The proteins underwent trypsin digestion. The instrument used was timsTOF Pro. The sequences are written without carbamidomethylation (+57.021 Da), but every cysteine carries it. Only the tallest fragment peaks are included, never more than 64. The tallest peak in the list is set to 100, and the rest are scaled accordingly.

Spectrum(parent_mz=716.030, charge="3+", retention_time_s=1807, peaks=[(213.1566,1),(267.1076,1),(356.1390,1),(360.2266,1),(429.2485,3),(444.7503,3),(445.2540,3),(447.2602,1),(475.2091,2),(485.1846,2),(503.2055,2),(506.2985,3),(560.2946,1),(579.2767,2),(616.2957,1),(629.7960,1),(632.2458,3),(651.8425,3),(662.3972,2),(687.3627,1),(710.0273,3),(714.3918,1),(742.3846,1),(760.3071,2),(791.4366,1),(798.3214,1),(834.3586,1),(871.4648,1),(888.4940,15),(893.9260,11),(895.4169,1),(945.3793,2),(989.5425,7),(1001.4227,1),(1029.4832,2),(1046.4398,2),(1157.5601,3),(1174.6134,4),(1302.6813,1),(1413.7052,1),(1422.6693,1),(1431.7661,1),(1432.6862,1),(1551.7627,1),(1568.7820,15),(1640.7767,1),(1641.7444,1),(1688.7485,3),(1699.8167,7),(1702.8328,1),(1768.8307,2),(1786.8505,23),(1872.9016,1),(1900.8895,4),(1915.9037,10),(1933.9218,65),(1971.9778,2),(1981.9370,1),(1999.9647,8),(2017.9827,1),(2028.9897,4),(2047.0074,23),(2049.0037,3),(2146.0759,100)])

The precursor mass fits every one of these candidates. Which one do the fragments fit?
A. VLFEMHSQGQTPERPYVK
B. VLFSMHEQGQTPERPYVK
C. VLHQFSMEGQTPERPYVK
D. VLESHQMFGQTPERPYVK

(B)

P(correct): 0.99
Ions assigned:
  213.1566 b2
  267.1076 int HE
  356.1390 int SMH
  360.2266 b3
  429.2485 b4-H2O
  444.7503 y7²⁺
  447.2602 b4
  503.2055 int FSMH
  506.2985 y4
  560.2946 b5-H2O
  579.2767 b10²⁺
  629.7960 b11²⁺
  651.8425 y11²⁺
  662.3972 y5
  710.0273 precursor-H2O³⁺
  742.3846 int PERPYV
  791.4366 y6
  871.4648 y7-NH3
  888.4940 y7
  893.9260 y15²⁺
  989.5425 y8
  1029.4832 b9
  1174.6134 y10
  1302.6813 y11
  1413.7052 y12-H2O
  1551.7627 y13-NH3
  1568.7820 y13
  1640.7767 b14
  1699.8167 y14
  1768.8307 y15-H2O
  1786.8505 y15
  1872.9016 a16
  1900.8895 b16
  1915.9037 y16-H2O
  1933.9218 y16
  1971.9778 a17
  1981.9370 b17-H2O
  1999.9647 b17
  2028.9897 y17-H2O
  2047.0074 y17
  2146.0759 precursor